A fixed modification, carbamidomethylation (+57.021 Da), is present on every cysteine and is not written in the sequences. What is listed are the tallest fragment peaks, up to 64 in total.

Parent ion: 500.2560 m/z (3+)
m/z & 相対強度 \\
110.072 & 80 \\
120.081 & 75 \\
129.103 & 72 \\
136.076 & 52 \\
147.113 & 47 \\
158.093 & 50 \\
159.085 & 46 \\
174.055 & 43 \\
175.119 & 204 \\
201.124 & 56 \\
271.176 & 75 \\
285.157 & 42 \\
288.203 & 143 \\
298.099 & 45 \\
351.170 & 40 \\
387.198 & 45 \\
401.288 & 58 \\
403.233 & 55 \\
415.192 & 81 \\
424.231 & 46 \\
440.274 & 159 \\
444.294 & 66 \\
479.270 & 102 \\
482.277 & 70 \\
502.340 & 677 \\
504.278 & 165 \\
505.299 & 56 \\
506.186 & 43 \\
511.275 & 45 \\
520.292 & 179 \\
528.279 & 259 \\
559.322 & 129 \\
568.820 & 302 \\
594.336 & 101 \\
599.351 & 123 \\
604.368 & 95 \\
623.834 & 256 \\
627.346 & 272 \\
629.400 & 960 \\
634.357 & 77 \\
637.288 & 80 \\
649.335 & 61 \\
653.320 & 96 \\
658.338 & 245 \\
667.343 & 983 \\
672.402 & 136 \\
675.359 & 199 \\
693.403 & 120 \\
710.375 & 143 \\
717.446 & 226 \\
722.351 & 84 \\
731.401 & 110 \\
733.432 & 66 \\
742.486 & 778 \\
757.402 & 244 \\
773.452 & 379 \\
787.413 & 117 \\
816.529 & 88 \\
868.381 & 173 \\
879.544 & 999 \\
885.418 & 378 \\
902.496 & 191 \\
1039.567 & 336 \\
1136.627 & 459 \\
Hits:
1) M(ox)SQPCHIEVILR - almost certain, 99%
Modifications: oxidation on M1
Molecular formula: C63H107N19O19S2
Monoisotopic mass: 1497.7432 Da
Intensity explained: 40%
Taxon: Toxoplasma gondii
Peptide ends: one end was not made by the enzyme
Annotation:
y7	879.54
y5	629.40
y6	742.49
y9	1136.63
y8	1039.57
y9 2+	568.82
y1	175.12
y8 2+	520.29
y7 2+	440.27
y2	288.20
H immonium	110.07
y2-NH3	271.18
y3	401.29
y1-NH3	158.09
internal CH	298.10

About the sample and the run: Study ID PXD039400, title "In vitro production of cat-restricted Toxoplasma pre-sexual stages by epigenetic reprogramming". The study covers Homo sapiens and Toxoplasma gondii RH. The sample: strain: RH AP2XII-1 mAID / AP2XI-2 mAID; material: infected human foreskin fibroblast cells; genotype: AP2XII-1 and AP2XI-2 conditional double knockdown (auxin-inducible degron); treatment: indole-3-acetic acid (AP2 depletion); time: 48 h; medium: DMEM with 10% fetal bovine serum. Enzymatic digestion was performed using trypsin. The instrument used was Q Exactive HF.